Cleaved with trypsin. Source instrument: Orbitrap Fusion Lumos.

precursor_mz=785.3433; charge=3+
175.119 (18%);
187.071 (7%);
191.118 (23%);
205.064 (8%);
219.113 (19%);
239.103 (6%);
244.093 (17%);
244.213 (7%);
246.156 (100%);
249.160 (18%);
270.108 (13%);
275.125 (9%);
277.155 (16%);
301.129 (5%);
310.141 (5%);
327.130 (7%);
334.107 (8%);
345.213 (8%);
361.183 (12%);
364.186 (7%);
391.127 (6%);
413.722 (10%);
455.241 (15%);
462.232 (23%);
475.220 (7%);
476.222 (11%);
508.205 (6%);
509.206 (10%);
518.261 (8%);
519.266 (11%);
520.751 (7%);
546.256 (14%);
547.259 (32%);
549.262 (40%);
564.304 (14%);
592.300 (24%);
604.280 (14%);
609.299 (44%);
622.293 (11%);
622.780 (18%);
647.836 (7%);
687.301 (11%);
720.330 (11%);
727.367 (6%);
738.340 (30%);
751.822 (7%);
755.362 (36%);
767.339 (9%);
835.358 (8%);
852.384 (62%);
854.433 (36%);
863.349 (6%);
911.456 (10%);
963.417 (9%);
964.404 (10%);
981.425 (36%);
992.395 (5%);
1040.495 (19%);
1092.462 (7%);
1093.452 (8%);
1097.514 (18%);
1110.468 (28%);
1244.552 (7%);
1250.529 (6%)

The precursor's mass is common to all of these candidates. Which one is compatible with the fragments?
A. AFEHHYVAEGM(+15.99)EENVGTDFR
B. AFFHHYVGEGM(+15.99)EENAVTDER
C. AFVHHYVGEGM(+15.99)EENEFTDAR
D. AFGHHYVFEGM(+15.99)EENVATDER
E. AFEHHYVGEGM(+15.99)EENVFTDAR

C, AFVHHYVGEGM(+15.99)EENEFTDAR.

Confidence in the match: firm
Assigned peaks: 175.119: y(1); 187.071: int GE; 191.118: a(2); 205.064: int GM(+15.99); 219.113: b(2); 244.093: int EN; 246.156: y(2); 275.125: int HH; 301.129: int HY; 334.107: int EGM(+15.99); 361.183: y(3); 391.127: int GEGM(+15.99); 455.241: b(4); 462.232: y(4); 520.751: b(9)^2; 549.262: b(10)^2; 564.304: a(5); 592.300: b(5); 609.299: y(5); 622.780: b(11)^2; 687.301: b(12)^2; 720.330: y(6)-H2O; 727.367: a(6); 738.340: y(6); 751.822: b(13)^2; 755.362: b(6); 835.358: y(7)-NH3; 852.384: y(7); 854.433: b(7); 911.456: b(8); 963.417: y(8)-H2O; 964.404: y(8)-NH3; 981.425: y(8); 1040.495: b(9); 1092.462: y(9)-H2O; 1093.452: y(9)-NH3; 1097.514: b(10); 1110.468: y(9); 1244.552: b(11); 1250.529: y(11)-CH4SO